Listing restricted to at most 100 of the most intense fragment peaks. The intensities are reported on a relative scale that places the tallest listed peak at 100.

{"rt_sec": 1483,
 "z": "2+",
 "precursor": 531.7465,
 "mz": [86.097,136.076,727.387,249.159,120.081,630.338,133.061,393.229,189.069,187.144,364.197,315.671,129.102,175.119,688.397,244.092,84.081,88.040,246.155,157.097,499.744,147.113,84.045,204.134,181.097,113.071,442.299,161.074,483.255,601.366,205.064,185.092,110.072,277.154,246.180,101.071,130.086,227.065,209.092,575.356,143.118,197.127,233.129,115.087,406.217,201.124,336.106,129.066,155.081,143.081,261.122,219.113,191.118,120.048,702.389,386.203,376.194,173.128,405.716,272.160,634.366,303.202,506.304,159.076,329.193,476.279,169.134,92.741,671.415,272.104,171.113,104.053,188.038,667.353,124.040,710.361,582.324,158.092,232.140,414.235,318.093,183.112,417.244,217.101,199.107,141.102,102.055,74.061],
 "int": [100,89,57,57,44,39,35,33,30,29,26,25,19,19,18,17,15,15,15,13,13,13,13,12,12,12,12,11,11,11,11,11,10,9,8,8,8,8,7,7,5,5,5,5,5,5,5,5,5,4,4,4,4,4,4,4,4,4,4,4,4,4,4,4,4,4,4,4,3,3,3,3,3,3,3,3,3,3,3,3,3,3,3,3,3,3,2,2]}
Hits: {"GMM[Oxidation]PPGFPGR": "75%", "GM[Oxidation]MPPGFPGR": "25%"}
The doubt is over which residue is modified.
Neutral mass: 1061.478 Da
Ions assigned (top candidate): 175.12 y1 | 232.14 y2 | 329.19 y3 | 630.34 y6 | 315.67 y6++ | 727.39 y7 | 364.20 y7++ | 189.07 b2 | 336.11 b3 | 158.09 y1-NH3 | 710.36 y7-NH3 | 272.10 b3-CH4SO | 318.09 b3-H2O | 161.07 a2 | 499.74 precursor-CH4SO++ | 104.05 immonium M | 120.08 immonium F

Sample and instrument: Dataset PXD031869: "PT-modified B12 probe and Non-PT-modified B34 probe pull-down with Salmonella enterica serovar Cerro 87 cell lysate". The sample derives from Salmonella enterica subsp. enterica serovar Cerro. The peptides come from proteins digested with trypsin. Note that the instrument was Q Exactive.